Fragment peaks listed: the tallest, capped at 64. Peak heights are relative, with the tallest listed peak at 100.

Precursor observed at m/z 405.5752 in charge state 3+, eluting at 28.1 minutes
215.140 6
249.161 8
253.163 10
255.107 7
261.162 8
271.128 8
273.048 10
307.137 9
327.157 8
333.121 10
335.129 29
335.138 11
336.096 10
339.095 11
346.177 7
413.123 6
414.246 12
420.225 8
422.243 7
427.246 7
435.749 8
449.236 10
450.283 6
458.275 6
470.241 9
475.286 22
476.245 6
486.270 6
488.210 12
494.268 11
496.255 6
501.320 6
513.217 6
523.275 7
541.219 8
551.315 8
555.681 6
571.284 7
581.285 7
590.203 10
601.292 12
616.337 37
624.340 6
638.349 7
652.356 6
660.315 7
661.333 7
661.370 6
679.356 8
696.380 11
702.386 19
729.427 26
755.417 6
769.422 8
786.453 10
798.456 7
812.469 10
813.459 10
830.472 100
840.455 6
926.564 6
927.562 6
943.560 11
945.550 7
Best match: VATITIDRPTK, very strong
Elemental formula: C53H95N15O17
Calculated monoisotopic mass: 1213.7030 Da
Share of listed intensity explained: 36%
Cleavages seen: 6 of 10
Source protein: Enoyl-CoA hydratase/isomerase (Fjoh_0936, A5FLF7)
Organism: Flavobacterium johnsoniae
Precursor neutral mass: 1213.704 Da
Ion assignments: 830.472 [y7]; 616.337 [y5]; 729.427 [y6]; 475.286 [b9-H2O++]; 943.560 [y8]; 696.380 [b7-H2O]; 813.459 [y7-NH3]; 812.469 [y7-H2O]; 435.749 [b8++]; 427.246 [b8-NH3++]; 501.320 [y4]; 486.270 [internal TIDR]

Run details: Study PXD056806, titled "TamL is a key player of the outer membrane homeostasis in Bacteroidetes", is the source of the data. The specimen is from Flavobacterium johnsoniae. Conditions of this sample: medium: CYE medium. The proteins were cleaved with trypsin. The data come from timsTOF Pro.